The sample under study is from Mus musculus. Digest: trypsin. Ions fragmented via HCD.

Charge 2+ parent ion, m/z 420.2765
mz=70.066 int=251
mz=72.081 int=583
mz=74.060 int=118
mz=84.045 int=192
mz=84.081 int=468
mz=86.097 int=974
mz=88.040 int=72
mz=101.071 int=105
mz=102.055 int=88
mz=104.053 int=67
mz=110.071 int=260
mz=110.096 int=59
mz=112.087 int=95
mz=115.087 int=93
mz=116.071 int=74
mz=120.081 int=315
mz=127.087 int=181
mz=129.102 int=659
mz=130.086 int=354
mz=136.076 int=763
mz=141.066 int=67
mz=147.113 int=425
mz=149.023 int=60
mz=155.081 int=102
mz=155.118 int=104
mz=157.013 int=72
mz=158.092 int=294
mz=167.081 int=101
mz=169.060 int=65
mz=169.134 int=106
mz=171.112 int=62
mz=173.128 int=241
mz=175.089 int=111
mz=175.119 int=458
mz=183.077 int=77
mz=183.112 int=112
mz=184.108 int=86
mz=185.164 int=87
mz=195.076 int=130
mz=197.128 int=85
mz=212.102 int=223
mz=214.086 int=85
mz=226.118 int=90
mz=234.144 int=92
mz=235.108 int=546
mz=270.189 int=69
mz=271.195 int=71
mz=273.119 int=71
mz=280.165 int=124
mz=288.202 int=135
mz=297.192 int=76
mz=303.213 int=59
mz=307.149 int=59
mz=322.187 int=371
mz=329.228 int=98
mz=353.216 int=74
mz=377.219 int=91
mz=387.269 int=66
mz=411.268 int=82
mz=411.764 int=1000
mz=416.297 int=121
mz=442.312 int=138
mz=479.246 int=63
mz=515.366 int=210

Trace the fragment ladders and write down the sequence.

The precursor's neutral mass is 838.538 Da, given m/z 420.2765 and charge 2+.

The y ladder begins at 19.018 (water plus a proton) and is read from the C-terminus:
y1 147.113: +128.095 = K
y2 303.213: +156.100 = R
y3 416.297: +113.084 = L/I
y4 515.366: +99.069 = V
Gap from the last y ion to MH+: 324.18 = a gap of unknown composition

The b ions, taken from the N-terminus, build up from a proton (1.007):
b ion 155.081: +154.074 = a gap that fits G + P (order open)
b ion 212.102: +57.021 = G

From b 212.102, y 515.366 and the neutral mass: 113.09 = L/I

Together the steps give {154.074}GLVLRK, with each open stretch written as its mass. L stands for leucine or isoleucine, which have the same mass.

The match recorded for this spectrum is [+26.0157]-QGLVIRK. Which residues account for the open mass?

Gap 154.074 -> [+26.0157]-Q (154.074)
Peptide mass: 838.539 Da (calculated).

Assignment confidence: 90%
Ion assignments: V immonium (72.081), Q-NH3 immonium (84.045), K-NH3 immonium (84.081), L/I immonium (86.097), Q immonium (101.071), R-NH3 immonium (112.087), a1 (127.087), y1-H2O (129.102), y1-NH3 (130.086), y1 (147.113), b1 (155.081), a2 (184.108), b2-NH3 (195.076), b2 (212.102), a3 (297.192), y2 (303.213), p-H2O^2+ (411.268), p-NH3^2+ (411.764), y3 (416.297), y4 (515.366)